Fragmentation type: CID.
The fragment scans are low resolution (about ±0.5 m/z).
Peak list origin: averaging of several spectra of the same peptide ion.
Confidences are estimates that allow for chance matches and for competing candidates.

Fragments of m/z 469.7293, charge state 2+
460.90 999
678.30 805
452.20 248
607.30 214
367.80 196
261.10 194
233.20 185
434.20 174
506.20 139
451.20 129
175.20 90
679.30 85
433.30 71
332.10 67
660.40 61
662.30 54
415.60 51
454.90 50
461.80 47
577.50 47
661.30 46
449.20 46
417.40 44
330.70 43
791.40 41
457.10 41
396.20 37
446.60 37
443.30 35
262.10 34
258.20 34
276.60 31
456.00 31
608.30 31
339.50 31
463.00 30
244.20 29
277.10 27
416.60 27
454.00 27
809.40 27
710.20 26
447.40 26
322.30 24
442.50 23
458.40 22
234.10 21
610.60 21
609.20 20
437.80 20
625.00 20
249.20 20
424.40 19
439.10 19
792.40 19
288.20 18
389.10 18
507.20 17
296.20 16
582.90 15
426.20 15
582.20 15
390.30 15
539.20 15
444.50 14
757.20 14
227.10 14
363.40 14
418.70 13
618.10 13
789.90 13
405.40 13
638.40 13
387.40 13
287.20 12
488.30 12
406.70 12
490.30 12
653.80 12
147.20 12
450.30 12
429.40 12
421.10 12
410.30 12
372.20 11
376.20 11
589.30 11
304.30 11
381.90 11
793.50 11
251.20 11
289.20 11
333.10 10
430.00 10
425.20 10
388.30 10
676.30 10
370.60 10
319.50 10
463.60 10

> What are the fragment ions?
y1 at 175.20; y3 at 449.20; y4 at 506.20; y5 at 607.30; y6 at 678.30; y7 at 791.40; y7 2+ at 396.20; b2 at 261.10; b4 at 433.30; a2 at 233.20; p-H2O 2+ at 460.90; y3 13C at 450.30; y4 13C at 507.20; y5 13C at 608.30; y6 13C at 679.30; y7 13C at 792.40

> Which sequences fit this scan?
1. FLATGC[+57.0215]NR | secure, 99%

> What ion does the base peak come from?
Ion: p-H2O 2+. m/z: 460.90. Corresponds to the whole peptide after loss of water.

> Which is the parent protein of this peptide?
Transcriptional repressor tup12 (tup12, Q9UUG8), residues 313 to 320.

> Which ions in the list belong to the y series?
y1, y3, y4, y5, y6 and y7.